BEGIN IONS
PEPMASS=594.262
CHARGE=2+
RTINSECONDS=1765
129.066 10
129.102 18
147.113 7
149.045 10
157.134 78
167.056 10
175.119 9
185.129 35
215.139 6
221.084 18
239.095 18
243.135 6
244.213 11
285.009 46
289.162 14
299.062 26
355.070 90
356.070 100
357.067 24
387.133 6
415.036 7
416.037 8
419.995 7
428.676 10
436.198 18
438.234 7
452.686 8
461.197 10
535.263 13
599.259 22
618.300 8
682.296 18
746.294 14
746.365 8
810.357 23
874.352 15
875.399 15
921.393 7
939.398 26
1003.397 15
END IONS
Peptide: ALEQM(ox)YM(ox)NR (prob. 0.99)
Mods: oxidation on M5 and oxidation on M7
Cleavages seen: 7 of 8
Protein match: Tryptophanase, putative (EHI_111610, C4M571)
Residues: 499-507
Species: Entamoeba histolytica
Observed mass: 1186.509 Da
Order taken from the database: A1-L2
Peak labels:
  157.13 a2
  185.13 b2
  939.40 y7-CH4SO
  810.36 y6-CH4SO
  599.26 y4
  682.30 y5-CH4SO
  436.20 y3
  874.35 y6
  1003.40 y7
  746.29 y5
  289.16 y2
  535.26 y4-CH4SO
  175.12 y1

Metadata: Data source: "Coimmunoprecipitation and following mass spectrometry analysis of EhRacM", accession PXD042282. Organism(s): Entamoeba histolytica HM-1:IMSS. Digestion: trypsin. Analysis was carried out on Orbitrap Fusion Lumos.